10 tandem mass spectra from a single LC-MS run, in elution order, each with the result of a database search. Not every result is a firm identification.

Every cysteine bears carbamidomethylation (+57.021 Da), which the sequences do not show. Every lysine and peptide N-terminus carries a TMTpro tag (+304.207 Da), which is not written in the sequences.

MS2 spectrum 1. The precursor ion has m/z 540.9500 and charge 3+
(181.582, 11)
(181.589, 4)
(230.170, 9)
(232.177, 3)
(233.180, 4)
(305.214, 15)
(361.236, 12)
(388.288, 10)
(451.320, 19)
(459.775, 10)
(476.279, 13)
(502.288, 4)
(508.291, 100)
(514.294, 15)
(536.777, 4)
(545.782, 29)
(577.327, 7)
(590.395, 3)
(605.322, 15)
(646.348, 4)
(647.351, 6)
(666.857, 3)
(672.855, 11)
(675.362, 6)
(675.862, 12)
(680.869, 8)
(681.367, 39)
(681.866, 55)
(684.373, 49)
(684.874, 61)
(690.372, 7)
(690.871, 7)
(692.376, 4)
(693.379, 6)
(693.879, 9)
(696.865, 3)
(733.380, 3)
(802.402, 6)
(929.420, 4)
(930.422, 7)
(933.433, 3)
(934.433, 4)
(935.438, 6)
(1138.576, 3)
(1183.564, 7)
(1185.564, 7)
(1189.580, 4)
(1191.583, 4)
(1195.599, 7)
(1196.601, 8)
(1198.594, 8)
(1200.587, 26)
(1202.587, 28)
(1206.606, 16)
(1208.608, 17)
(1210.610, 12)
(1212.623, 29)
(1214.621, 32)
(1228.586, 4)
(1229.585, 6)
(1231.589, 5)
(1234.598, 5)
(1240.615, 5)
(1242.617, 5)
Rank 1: GNEQS(ph)GGRK
Reliability: 0.75
Precursor neutral mass: 1619.828 Da
Peak annotations: whole tag (305.214), y4++ (361.236), y1 (451.320), y6-H3PO4++ (459.775), b2 (476.279), parent-H3PO4+++ (508.291), b8-H3PO4++ (536.777), a3 (577.327), y2-NH3 (590.395), b3 (605.322), b4 (733.380), b5-H3PO4 (802.402)

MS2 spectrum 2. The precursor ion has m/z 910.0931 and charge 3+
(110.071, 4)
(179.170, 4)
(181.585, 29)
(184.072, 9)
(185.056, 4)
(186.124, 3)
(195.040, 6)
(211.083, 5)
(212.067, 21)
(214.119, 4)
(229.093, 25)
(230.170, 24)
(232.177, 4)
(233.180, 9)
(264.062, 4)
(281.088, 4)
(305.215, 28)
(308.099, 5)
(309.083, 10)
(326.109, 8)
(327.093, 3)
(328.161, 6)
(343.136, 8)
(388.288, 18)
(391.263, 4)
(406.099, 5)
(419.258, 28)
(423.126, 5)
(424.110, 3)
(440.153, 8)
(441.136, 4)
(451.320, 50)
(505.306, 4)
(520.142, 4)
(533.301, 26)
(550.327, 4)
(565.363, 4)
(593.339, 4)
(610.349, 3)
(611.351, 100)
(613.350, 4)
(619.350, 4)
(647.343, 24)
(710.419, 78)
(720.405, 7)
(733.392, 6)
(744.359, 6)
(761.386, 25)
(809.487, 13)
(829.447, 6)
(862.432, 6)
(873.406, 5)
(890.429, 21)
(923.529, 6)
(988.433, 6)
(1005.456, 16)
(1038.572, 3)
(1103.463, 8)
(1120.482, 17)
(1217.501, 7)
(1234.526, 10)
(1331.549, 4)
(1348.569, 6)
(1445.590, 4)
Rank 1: none found
Precursor neutral mass: 2727.257 Da

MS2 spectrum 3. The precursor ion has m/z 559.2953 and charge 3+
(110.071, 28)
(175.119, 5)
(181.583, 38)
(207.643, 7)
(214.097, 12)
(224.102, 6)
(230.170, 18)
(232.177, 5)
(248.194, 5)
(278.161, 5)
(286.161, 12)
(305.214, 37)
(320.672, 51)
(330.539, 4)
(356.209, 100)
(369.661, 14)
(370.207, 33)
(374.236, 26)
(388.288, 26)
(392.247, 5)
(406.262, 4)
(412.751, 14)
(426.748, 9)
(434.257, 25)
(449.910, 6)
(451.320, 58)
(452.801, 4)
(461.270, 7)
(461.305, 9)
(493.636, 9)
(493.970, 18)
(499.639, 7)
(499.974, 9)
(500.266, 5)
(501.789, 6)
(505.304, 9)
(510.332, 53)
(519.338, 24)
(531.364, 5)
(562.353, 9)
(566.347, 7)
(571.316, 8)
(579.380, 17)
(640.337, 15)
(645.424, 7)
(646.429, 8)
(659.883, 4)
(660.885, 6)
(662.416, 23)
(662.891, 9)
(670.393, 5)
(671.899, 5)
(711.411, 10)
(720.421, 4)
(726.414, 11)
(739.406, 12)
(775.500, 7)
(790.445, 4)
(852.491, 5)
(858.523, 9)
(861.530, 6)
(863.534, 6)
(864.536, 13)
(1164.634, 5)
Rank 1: EHS(ph)VIM(ox)QK
Reliability: 0.95
Precursor mass error: -1.2 ppm
Protein match: Putative histone-lysine N-methyltransferase 1 (SET1, C6KTD2)
Location: 3144-3151
Protein's organism: Plasmodium falciparum
Precursor neutral mass: 1674.864 Da
Peak annotations: immonium H (110.071), b2++ (286.161), whole tag (305.214), b3-H3PO4++ (320.672), b3++ (369.661), b4-H3PO4++ (370.207), a1 (406.262), b5-H3PO4++ (426.748), b1 (434.257), y1 (451.320), y5-NH3++ (461.270), b6-H3PO4++ (500.266), y2-NH3 (562.353), b2 (571.316), y2 (579.380), b3-H3PO4 (640.337), y3-CH4SO (662.416), y3 (726.414), b4-H3PO4 (739.406), y4-CH4SO (775.500), b5-H3PO4 (852.491)

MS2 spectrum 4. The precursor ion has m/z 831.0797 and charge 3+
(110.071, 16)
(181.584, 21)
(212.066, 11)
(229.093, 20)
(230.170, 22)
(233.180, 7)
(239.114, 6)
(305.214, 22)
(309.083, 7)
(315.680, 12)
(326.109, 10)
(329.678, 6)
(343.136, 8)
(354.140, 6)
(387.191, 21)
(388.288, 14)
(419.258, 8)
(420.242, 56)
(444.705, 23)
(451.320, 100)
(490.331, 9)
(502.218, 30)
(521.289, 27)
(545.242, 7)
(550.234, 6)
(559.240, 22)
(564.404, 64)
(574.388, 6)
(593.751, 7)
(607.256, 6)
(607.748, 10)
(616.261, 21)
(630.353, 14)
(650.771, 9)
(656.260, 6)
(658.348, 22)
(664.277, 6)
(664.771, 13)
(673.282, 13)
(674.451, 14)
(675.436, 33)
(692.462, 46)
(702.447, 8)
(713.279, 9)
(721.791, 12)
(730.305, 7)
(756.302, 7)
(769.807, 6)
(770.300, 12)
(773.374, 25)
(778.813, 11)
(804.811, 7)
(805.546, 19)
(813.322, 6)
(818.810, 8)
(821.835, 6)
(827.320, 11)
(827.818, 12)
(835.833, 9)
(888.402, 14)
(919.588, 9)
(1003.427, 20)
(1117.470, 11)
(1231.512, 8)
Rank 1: unidentified
Precursor neutral mass: 2490.217 Da

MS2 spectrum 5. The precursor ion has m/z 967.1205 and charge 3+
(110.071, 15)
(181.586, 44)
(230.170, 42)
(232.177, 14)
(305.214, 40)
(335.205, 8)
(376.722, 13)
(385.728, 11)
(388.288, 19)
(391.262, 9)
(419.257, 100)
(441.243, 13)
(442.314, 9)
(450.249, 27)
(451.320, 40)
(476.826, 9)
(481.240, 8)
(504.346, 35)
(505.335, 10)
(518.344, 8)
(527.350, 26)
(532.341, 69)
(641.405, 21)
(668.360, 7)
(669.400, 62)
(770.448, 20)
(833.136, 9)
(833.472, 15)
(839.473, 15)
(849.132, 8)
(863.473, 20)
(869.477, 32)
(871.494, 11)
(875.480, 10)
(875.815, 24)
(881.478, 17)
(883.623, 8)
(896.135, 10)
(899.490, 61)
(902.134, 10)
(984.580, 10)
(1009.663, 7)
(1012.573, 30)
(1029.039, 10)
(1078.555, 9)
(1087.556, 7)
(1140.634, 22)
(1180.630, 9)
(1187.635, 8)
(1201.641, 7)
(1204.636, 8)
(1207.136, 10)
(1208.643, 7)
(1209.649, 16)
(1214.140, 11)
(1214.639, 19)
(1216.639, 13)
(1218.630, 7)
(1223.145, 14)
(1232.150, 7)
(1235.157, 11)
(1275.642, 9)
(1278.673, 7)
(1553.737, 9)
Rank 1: none found
Precursor neutral mass: 2898.340 Da

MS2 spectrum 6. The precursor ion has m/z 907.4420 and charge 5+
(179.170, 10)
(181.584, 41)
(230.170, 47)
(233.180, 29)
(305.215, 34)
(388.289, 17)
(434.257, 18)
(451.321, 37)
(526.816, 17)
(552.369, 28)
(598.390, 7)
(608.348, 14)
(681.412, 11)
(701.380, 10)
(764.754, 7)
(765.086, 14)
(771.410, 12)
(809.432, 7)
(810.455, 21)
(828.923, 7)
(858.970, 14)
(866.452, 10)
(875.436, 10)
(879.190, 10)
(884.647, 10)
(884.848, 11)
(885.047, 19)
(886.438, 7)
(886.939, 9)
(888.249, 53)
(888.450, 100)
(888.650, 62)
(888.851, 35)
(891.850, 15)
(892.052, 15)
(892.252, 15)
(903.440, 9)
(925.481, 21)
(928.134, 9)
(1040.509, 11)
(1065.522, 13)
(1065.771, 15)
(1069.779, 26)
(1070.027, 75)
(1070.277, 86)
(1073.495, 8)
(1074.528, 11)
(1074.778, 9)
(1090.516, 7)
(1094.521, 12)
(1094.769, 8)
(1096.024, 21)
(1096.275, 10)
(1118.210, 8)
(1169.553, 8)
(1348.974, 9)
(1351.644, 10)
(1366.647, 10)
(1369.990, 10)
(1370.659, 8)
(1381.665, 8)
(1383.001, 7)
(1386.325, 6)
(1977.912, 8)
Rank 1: unassigned
Precursor neutral mass: 4532.174 Da

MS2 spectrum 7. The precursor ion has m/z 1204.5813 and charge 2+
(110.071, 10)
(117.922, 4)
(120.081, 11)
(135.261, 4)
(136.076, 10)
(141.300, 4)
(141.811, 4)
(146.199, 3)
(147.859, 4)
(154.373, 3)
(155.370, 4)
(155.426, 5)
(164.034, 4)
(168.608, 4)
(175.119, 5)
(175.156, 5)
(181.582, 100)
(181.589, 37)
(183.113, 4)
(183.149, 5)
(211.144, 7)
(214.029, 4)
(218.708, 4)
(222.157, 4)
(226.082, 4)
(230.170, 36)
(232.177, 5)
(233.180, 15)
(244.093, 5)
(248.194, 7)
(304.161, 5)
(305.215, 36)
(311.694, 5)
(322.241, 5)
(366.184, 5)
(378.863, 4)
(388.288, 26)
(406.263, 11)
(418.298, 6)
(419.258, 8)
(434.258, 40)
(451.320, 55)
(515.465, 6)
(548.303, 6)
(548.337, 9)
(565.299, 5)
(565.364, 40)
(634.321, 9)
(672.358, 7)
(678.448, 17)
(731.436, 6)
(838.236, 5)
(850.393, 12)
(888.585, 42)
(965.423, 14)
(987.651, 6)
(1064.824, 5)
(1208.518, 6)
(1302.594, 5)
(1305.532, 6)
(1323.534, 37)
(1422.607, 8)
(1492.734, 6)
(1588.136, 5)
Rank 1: EMS(ph)TDDQDDVPLINK
Reliability: 0.70
Other contenders: EMST(ph)DDQDDVPLINK 0.30
The fragments leave the site open.
Protein match: CPSF (Cleavage and polyadenylation specific factor), subunit A, putative (PF3D7_0317700, O77380)
Location: 321-335
Protein's organism: Plasmodium falciparum
Precursor neutral mass: 2407.148 Da
Peak annotations (best match): whole tag (305.215), a1 (406.263), b1 (434.258), y1 (451.320), y2-NH3 (548.337), b2 (565.299), y2 (565.364), b3-H3PO4 (634.321), y3 (678.448), b5-H3PO4 (850.393), y5 (888.585), b6-H3PO4 (965.423), y6 (987.651), b8-H3PO4 (1208.518), b9-H3PO4 (1323.534), b10-H3PO4 (1422.607)

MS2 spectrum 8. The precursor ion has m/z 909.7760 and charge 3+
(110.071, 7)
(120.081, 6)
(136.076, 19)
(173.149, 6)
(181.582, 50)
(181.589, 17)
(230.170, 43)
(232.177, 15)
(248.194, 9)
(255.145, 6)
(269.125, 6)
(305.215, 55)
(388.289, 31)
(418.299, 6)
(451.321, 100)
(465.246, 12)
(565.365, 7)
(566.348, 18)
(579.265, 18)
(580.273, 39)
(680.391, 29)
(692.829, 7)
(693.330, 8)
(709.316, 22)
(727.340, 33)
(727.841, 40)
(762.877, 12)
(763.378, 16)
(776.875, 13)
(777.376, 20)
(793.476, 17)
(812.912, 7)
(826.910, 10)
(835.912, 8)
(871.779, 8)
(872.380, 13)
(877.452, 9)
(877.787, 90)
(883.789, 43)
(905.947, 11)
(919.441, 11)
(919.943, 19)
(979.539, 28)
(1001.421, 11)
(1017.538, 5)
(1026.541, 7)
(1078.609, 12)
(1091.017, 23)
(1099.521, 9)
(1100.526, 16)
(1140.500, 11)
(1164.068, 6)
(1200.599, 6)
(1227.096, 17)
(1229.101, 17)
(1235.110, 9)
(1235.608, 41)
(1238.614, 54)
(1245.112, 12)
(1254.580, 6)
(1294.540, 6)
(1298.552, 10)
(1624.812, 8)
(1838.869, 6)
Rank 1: unidentified
Precursor neutral mass: 2726.306 Da

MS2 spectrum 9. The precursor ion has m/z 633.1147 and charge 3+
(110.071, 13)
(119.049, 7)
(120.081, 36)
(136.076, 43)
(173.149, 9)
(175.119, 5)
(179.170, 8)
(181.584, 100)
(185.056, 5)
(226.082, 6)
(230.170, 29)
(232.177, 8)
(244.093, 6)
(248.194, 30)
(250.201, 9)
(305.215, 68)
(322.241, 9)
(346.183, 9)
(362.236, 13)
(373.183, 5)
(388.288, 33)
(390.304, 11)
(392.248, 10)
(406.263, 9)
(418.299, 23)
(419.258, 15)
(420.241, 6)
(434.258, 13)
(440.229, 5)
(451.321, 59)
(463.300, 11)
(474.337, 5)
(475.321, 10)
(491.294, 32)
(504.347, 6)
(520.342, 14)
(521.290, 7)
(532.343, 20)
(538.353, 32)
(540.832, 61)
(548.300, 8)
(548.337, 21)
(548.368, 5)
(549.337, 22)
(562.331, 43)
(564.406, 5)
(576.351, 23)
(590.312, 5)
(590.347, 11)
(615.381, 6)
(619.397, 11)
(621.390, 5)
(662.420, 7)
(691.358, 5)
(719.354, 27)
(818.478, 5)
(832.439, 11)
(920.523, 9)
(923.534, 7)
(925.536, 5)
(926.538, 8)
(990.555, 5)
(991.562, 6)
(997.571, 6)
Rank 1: unassigned
Precursor neutral mass: 1896.322 Da

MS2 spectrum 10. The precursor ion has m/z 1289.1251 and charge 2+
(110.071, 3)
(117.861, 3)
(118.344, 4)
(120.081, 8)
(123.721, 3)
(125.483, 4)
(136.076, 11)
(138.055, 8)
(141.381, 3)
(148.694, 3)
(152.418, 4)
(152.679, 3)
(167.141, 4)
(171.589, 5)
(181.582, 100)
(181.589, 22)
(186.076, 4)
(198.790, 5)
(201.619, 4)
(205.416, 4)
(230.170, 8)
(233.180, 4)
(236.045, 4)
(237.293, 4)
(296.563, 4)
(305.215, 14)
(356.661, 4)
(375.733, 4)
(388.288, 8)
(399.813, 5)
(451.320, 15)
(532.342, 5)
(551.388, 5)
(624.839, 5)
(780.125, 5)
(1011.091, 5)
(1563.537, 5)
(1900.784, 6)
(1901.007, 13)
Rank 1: unidentified
Precursor neutral mass: 2576.236 Da

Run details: Organism: Plasmodium falciparum 3D7. Conditions of this sample: strain: 3D7; material: schizonts; treatment: compound 2 for 2 h then washout for 15 min; extract: phosphopeptides (SMOAC TiO2 and Fe-NTA), high pH reversed-phase fraction; tmt mix: PKG-GFP control, pkg T695A and pkg T695E lines (rapamycin treated), 3 biological x 2 technical replicates; fraction: 4. Digestion: trypsin. The instrument in this experiment was Orbitrap Eclipse; ions were fragmented by HCD.